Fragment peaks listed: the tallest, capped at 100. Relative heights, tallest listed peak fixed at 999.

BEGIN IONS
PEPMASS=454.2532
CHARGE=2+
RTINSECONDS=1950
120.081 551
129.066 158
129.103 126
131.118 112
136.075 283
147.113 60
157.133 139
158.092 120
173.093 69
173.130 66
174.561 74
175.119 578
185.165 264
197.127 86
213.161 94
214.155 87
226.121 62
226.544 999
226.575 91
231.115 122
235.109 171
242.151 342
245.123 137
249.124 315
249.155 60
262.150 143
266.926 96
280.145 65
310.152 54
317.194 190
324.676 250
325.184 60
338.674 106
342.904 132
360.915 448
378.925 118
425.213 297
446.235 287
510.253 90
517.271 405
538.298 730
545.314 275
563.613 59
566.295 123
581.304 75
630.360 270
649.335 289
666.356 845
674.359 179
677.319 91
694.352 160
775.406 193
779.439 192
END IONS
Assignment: GAIQLYSR
Assignment confidence: confident
Formula: C40H66N12O12 | Explained intensity: 39% | Bonds covered: 6 of 7 | Order taken from the database: G1-A2
What each peak is:
ion	m/z
y5	666.356
y4	538.298
y1	175.119
b3	242.151
y3	425.213
y5-NH3	649.335
imm(Y)	136.075
y5-H2O++	324.676
y6	779.439
b2	129.066
y2	262.150
y2-NH3	245.123
y1-NH3	158.092
a3	214.155

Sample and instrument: The sample was prepared from Fomitopsis pinicola. Proteins were proteolysed with trypsin. The peptides were measured on Orbitrap Exploris 480.